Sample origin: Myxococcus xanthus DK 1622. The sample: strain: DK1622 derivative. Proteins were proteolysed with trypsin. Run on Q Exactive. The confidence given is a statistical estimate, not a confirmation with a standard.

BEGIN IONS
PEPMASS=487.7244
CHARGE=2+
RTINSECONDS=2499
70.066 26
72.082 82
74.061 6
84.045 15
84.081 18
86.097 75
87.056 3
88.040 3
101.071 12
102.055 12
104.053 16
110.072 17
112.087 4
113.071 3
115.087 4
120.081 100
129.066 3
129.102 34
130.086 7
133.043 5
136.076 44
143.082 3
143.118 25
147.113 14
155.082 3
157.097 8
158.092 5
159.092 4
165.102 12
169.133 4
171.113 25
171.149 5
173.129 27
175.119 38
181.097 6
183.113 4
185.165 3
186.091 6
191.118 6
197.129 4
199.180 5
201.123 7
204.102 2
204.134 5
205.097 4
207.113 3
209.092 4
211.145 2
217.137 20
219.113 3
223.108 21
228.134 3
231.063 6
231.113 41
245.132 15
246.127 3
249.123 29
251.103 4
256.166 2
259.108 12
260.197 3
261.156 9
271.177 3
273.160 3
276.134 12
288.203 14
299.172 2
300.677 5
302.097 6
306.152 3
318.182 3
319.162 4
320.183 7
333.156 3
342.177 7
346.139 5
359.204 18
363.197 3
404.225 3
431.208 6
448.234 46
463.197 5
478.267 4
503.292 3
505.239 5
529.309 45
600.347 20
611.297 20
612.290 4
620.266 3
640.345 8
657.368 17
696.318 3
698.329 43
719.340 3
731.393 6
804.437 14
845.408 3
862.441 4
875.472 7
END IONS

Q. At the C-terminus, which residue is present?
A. That is arginine (R).

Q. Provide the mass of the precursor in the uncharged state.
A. It comes to 973.434 Da, via (m/z − 1.00728) × 2.

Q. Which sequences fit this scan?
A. EFSYC(+57.02)LR
Match probability: 99%

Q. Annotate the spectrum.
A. 175.119: y1, 288.203: y2, 448.234: y3, 611.297: y4, 306.152: y4^2, 698.329: y5, 158.092: y1-NH3, 271.177: y2-NH3, 431.208: y3-NH3, 259.108: b2-H2O, 346.139: b3-H2O, 102.055: a1, 249.123: a2, 84.045: Imm-E-H2O, 86.097: Imm-L/I, 112.087: Imm-R-NH3, 120.081: Imm-F, 133.043: Imm-C(cam), 136.076: Imm-Y
Probable second peptide in the scan: VAFQGLPSR/2 at m/z 487.78, with 171.113: b2, 318.182: b3, 359.204: y3, 529.309: y5, 657.368: y6, 804.437: y7, 875.472: y8